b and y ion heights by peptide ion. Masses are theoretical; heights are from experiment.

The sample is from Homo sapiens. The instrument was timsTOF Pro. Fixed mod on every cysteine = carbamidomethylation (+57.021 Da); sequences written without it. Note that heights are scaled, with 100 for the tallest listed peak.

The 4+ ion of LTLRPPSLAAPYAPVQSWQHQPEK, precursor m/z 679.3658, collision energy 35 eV
215.139|69 b2 / 339.719|59 b6²⁺ / 373.208|60 y3 / 383.235|68 b7²⁺ / 439.777|81 b8²⁺ / 475.295|94 b9²⁺
484.324|78 b4 / 501.267|37 y4 / 510.814|56 b10²⁺ / 581.377|27 b5 / 584.281|45 y9²⁺ / 633.815|50 y10²⁺
638.326|47 y5 / 640.872|21 b12²⁺ / 682.341|18 y11²⁺ / 717.860|67 y12²⁺ / 765.462|60 b7 / 766.384|31 y6
799.392|59 y13²⁺ / 847.918|60 y14²⁺ / 878.546|100 b8 / 949.583|63 b9 / 952.464|35 y7 / 1020.620|17 b10
1039.496|8 y8 / 1067.539|19 y19²⁺ / 1167.554|9 y9 / 1266.623|35 y10 / 1363.675|30 y11 / 1434.712|9 y12

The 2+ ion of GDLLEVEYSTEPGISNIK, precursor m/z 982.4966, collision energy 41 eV
461.272|79 y4 / 528.266|76 b5 / 627.335|58 b6 / 728.430|100 y7 / 756.377|49 b7 / 857.473|55 y8
1045.552|31 y10 / 1208.616|55 y11 / 1337.658|42 y12

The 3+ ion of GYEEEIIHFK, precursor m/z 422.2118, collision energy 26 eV
294.181|43 y2 / 431.240|100 y3 / 458.250|15 y7²⁺ / 544.324|37 y4 / 657.408|30 y5 / 721.304|48 b6
786.451|32 y6 / 915.493|35 y7

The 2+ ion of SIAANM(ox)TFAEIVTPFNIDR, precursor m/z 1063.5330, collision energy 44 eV
201.123|9 b2 / 272.160|15 b3 / 290.146|5 y2 / 343.198|9 b4 / 403.230|11 y3 / 457.241|25 b5
517.273|20 y4 / 604.276|44 b6 / 664.341|19 y5 / 705.324|16 b7 / 761.394|94 y6 / 852.392|9 b8
862.442|100 y7 / 923.429|8 b9 / 961.510|37 y8 / 1052.472|10 b10 / 1074.594|8 y9 / 1165.556|12 b11
1203.637|15 y10 / 1264.624|12 b12 / 1274.674|12 y11 / 1365.672|2 b13 / 1421.742|9 y12 / 1462.725|3 b14
1522.790|5 y13

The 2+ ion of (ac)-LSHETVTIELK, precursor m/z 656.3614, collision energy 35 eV
243.134|28 b2 / 260.197|100 y2 / 380.193|37 b3 / 389.239|27 y3 / 502.324|56 y4 / 509.235|18 b4
603.371|52 y5 / 610.283|34 b5 / 702.440|32 y6 / 709.352|48 b6 / 803.487|32 y7 / 810.399|97 b7
923.483|7 b8 / 932.530|36 y8 / 1052.526|7 b9 / 1069.589|33 y9 / 1156.621|9 y10

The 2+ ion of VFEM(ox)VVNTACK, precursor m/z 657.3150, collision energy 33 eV
307.143|50 y2 / 376.187|35 b3 / 378.181|100 y3 / 479.228|15 y4 / 523.222|31 b4 / 593.271|29 y5
622.291|30 b5 / 692.340|16 y6 / 721.359|33 b6 / 791.408|73 y7 / 938.443|42 y8 / 1067.486|29 y9

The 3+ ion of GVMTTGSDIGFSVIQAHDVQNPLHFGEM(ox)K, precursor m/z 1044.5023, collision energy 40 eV
288.138|75 b3 / 389.185|100 b4 / 480.212|42 y4 / 490.233|24 b5 / 547.254|53 b6 / 627.281|12 y5
634.286|10 b7 / 658.327|73 y11²⁺ / 749.313|28 b8 / 862.398|23 b9 / 919.419|53 b10 / 989.994|53 y17²⁺
1022.494|81 b20²⁺ / 1033.510|14 y18²⁺ / 1107.044|66 y19²⁺ / 1135.555|80 y20²⁺ / 1192.097|32 y21²⁺ / 1249.610|46 y22²⁺
1293.126|36 y23²⁺ / 1321.637|74 y24²⁺ / 1365.672|10 b14 / 1372.161|42 y25²⁺ / 1422.685|47 y26²⁺

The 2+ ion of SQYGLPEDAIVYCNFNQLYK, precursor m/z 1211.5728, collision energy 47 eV
216.098|44 b2 / 310.176|25 y2 / 379.161|15 b3 / 423.260|13 y3 / 436.183|68 b4 / 549.267|100 b5
551.319|31 y4 / 646.320|28 b6 / 665.362|25 y5 / 775.362|45 b7 / 926.473|14 y7 / 961.426|29 b9
1074.510|31 b10 / 1086.504|31 y8 / 1173.579|37 b11 / 1249.567|5 y9 / 1336.642|12 b12 / 1348.635|19 y10
1461.719|37 y11 / 1496.673|6 b13 / 1532.757|11 y12

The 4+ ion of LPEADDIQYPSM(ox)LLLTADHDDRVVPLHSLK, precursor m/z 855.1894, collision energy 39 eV
260.197|21 y2 / 340.187|75 b3 / 347.229|51 y3 / 484.288|44 y4 / 524.835|53 y9²⁺ / 526.251|23 b5
582.348|61 y10²⁺ / 639.862|31 y11²⁺ / 641.278|68 b6 / 694.425|40 y6 / 708.391|43 y12²⁺ / 754.362|44 b7
765.905|35 y13²⁺ / 793.493|16 y7 / 801.423|39 y14²⁺ / 851.947|43 y15²⁺ / 882.420|100 b8 / 908.489|45 y16²⁺
965.031|32 y17²⁺ / 1021.573|55 y18²⁺ / 1045.484|7 b9 / 1070.517|67 b19²⁺ / 1095.091|45 y19²⁺ / 1138.607|47 y20²⁺
1187.133|46 y21²⁺ / 1229.568|6 b11 / 1268.665|40 y22²⁺

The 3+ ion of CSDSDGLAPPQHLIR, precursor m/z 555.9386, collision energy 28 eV
363.097|31 b3 / 382.232|68 y6²⁺ / 401.287|42 y3 / 430.759|84 y7²⁺ / 450.129|46 b4 / 466.277|61 y8²⁺
538.346|38 y4 / 565.156|24 b5 / 608.844|71 y11²⁺ / 622.177|17 b6 / 666.405|22 y5 / 735.261|37 b7
763.457|100 y6 / 860.510|37 y7 / 903.351|30 b9 / 931.547|20 y8 / 1044.631|21 y9

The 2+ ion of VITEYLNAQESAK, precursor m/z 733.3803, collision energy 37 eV
213.160|45 b2 / 218.150|43 y2 / 305.182|44 y3 / 314.207|21 b3 / 434.225|59 y4 / 443.250|43 b4
562.283|84 y5 / 606.313|33 b5 / 633.320|65 y6 / 719.397|13 b6 / 747.363|100 y7 / 833.440|25 b7
860.447|54 y8 / 1023.511|70 y9 / 1152.553|24 y10 / 1253.601|93 y11

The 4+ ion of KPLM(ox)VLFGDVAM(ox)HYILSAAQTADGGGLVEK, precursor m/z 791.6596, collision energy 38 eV
276.155|36 y2 / 375.224|36 y3 / 473.746|66 y10²⁺ / 486.274|60 b4 / 488.308|50 y4 / 545.329|50 y5
558.810|50 b10²⁺ / 585.343|48 b5 / 594.328|52 b11²⁺ / 602.351|34 y6 / 659.372|100 y7 / 698.427|47 b6
736.375|90 b13²⁺ / 774.399|95 y8 / 817.907|47 b14²⁺ / 845.436|75 y9 / 845.495|28 b7 / 874.449|64 b15²⁺
930.991|46 b16²⁺ / 946.484|79 y10 / 974.507|68 b17²⁺ / 1010.026|27 b18²⁺ / 1017.544|25 b9 / 1024.510|24 y20²⁺
1045.544|36 b19²⁺ / 1074.543|17 y11 / 1109.574|21 b20²⁺ / 1160.097|48 b21²⁺ / 1187.649|18 b11

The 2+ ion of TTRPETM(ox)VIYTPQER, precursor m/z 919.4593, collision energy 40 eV
359.204|37 b3 / 529.273|88 y4 / 585.299|89 b5 / 630.321|49 y5 / 793.384|100 y6 / 1309.646|37 b11

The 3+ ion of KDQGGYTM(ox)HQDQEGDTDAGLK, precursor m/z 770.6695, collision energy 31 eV
317.218|34 y3 / 388.255|50 y4 / 429.209|42 b4 / 581.751|61 b10²⁺ / 604.330|60 y6 / 638.786|61 y12²⁺
639.264|100 b11²⁺ / 649.294|97 b6 / 703.294|47 b12²⁺ / 707.316|50 y13²⁺ / 750.342|43 b7 / 767.815|92 b13²⁺
776.378|50 y8 / 853.839|73 b15²⁺ / 897.377|27 b8 / 905.421|42 y9 / 941.400|96 y17²⁺ / 961.877|39 b17²⁺
969.910|35 y18²⁺ / 997.395|39 b18²⁺ / 1025.906|22 b19²⁺ / 1033.480|9 y10 / 1034.436|42 b9 / 1082.448|50 b20²⁺
1091.453|48 y20²⁺ / 1148.507|27 y11 / 1276.565|44 y12